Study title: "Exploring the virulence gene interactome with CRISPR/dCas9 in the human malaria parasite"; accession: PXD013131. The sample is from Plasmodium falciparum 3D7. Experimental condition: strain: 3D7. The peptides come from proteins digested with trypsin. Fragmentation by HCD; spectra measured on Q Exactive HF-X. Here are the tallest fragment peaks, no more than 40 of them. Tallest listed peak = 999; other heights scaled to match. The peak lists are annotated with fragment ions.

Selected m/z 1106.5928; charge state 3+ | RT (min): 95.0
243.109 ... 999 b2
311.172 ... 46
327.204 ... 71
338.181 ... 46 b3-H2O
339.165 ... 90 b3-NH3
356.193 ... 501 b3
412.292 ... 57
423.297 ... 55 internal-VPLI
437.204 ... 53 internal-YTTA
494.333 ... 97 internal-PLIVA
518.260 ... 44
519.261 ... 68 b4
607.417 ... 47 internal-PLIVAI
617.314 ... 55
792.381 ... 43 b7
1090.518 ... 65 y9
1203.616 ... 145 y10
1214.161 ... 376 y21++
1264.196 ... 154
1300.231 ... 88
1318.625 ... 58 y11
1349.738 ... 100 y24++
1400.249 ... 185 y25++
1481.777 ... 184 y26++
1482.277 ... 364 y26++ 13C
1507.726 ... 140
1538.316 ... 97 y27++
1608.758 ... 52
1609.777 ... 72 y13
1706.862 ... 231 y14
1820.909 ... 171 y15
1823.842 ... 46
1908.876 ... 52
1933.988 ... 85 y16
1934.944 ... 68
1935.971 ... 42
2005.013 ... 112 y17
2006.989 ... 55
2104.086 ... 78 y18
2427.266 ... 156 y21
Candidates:
1. NQIYTTAVPLIVAINPYKDLGNTTNEWIR (0.99)
Modifications: none
Formula: C151H237N39O45
Theoretical neutral mass: 3316.7456 Da
Mass error: +3.3 ppm
Share of listed intensity explained: 82%
Backbone bonds with an ion: 15 of 28
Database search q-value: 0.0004
Protein: Myosin-A (MyoA, Q8IDR3)
Residues: 124-152